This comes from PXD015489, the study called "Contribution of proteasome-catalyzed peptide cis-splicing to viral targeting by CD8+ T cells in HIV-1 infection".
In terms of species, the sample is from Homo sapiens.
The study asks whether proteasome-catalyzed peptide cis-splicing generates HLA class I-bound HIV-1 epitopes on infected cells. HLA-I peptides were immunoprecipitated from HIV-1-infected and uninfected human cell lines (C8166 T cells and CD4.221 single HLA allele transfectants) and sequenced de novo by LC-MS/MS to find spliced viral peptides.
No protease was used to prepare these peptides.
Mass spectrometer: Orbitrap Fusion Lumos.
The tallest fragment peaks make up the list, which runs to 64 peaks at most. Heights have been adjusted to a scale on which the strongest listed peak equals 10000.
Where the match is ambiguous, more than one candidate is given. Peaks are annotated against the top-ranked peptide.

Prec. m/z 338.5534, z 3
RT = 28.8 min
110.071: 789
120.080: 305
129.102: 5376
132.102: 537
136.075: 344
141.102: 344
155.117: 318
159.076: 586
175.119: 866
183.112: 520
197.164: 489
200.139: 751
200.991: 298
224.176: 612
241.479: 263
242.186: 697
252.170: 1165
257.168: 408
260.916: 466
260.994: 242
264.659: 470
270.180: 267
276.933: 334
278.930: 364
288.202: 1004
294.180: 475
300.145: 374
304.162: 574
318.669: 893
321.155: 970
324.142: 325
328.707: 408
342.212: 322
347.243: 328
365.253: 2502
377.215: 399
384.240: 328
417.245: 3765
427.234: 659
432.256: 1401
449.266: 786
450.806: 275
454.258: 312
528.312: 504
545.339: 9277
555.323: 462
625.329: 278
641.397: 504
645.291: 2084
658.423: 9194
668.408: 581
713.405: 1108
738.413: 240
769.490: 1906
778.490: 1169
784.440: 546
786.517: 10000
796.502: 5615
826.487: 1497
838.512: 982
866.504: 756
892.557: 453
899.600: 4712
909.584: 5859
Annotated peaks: y_1 (132.10) | y_2 (288.20) | y_3 (417.25) | y_4 (545.34) | y_5 (658.42) | y_6 (786.52) | y_7 (899.60) | y_4-NH3 (528.31) | y_4-NH3 2+ (264.66) | y_5-NH3 (641.40) | y_6-NH3 (769.49) | a_2 (200.14) | int. LK (242.19)
Matches: {"NLKLKERL": "98%"}
Molecular formula: C45H84N14O12; Intensity explained: 48%; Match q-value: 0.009